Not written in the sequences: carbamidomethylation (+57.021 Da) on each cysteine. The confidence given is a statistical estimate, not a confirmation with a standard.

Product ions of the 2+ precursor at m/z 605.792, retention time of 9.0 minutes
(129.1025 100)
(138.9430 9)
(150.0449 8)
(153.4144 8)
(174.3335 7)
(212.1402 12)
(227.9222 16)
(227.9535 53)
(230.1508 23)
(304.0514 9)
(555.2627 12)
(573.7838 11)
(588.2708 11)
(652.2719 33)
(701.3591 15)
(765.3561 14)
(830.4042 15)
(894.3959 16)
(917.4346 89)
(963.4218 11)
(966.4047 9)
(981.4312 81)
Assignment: TKSEISEM[+15.9949]NR
Match confidence: confident
Molecular formula: C47H83N15O20S
Theoretical neutral mass: 1209.5660 Da
Bonds covered: 5 of 9
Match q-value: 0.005
Protein's organism: Heterocephalus glaber
Neutral mass: 1209.569 Da
Stretches of unproven order: S6-R10
Peaks accounted for: y5+ 652.2719; y6+ 765.3561; y7+ 894.3959; y8+ 981.4312; y9++ 555.2627; b2+ 230.1508; y5-CH4SO+ 588.2708; y6-CH4SO+ 701.3591; y7-CH4SO+ 830.4042; y8-CH4SO+ 917.4346; y8-H2O+ 963.4218; b2-H2O+ 212.1402

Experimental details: Species in the dataset: Mus musculus and Heterocephalus glaber. The study asks how naked mole-rat hearts handle glycogen under anoxia and whether amylase protein is present in naked mole-rat and mouse organs. Heart, liver and brain homogenates from both species were separated by SDS-PAGE, and bands in the expected amylase size ranges were excised and analysed by proteomics to verify amylase. The sample: extract: in-gel tryptic digest. The proteins had been digested by trypsin. Mass spectrometer: Orbitrap Exploris 480. Fragmentation method: HCD.